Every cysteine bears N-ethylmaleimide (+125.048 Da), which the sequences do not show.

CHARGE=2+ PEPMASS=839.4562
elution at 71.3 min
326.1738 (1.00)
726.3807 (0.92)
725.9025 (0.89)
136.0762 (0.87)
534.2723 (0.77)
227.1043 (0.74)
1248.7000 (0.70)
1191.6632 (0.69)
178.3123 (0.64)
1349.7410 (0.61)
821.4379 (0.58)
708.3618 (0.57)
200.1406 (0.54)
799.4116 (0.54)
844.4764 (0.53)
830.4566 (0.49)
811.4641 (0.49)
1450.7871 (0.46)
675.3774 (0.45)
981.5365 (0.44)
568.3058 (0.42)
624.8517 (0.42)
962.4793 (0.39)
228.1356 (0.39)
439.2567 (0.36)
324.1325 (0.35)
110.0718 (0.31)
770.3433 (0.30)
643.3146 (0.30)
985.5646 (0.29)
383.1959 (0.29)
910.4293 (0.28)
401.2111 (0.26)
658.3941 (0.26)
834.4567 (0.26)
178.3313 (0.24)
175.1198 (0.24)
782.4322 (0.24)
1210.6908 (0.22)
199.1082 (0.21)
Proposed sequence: NLTTGPLHWELLQR (confidence 99%)
Modifications: none; Mass error: -1.2 ppm; Matched intensity: 42%; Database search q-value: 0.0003; Precursor neutral mass: 1676.898 Da
Peak annotations: Imm-H (110.07) | y1 (175.12) | a2 (200.14) | b2 (228.14) | y10++ (624.85) | y5 (658.39) | y11++ (675.38) | y12++ (725.90) | y13++ (782.43) | parent-H2O++ (830.46) | b8 (834.46) | y6 (844.48) | y7 (981.54) | y9 (1191.66) | y10 (1248.70) | y11 (1349.74) | y12 (1450.79)

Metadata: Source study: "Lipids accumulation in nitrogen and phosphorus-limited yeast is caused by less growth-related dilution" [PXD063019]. Species listed for the study: Yarrowia lipolytica and Rhodotorula toruloides. The sample was digested using trypsin. The method of fragmentation was HCD.